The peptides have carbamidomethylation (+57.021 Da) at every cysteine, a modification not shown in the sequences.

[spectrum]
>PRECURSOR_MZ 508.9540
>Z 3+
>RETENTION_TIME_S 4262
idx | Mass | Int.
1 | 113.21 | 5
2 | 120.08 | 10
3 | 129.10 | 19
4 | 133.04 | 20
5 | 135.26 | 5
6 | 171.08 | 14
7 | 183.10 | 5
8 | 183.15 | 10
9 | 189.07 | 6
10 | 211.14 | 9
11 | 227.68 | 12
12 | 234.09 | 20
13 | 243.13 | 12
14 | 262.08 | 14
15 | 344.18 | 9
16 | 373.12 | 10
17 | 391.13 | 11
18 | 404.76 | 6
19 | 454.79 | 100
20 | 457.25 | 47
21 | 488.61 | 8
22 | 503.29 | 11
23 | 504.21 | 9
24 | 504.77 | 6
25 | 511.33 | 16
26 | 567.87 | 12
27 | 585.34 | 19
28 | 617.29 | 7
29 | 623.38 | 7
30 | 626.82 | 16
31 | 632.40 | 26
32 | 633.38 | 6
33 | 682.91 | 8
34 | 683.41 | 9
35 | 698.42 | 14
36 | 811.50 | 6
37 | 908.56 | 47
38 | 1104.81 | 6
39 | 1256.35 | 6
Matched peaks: a1+ (133.04), internal-LP-CO (183.15), internal-LP (211.14), a2+ (234.09), internal-EL (243.13), b2+ (262.08), internal-TEL (344.18), b3-H2O+ (373.12), b3+ (391.13), y8++ (454.79), y4+ (457.25), precursor-NH3+++ (503.29), b4+ (504.21), y9++ (511.33), y10++ (567.87), y5+ (585.34), b5+ (617.29), y11-H2O++ (623.38), y11++ (632.40), y12++ (682.91), y12++ isotope (683.41), y6+ (698.42), y7+ (811.50), y8+ (908.56)
Likeliest peptide: CTELLPLIKPQGR
Confidence: high, 99%
Runners-up: none
Modified residues: only the fixed ones; Formula: C67H117N19O19S; Monoisotopic mass: 1523.8494 Da; Precursor error: -6.0 ppm; Matched intensity: 78%; Protein match: Carbonyl reductase [NADPH] 1 (CBR1, P16152); Residues: 122-134; Precursor neutral mass: 1523.840 Da; Specificity: one end was not made by the enzyme; Residues whose order the peaks leave open: P10-R13

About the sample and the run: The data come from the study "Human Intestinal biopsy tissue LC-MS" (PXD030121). Sample from Homo sapiens. The sample: material: colon biopsy tissue; clinical group: severe ulcerative colitis; treatment: none (no infliximab history). The proteins underwent trypsin digestion. Instrument: Orbitrap Exploris 480 (fragmentation by HCD).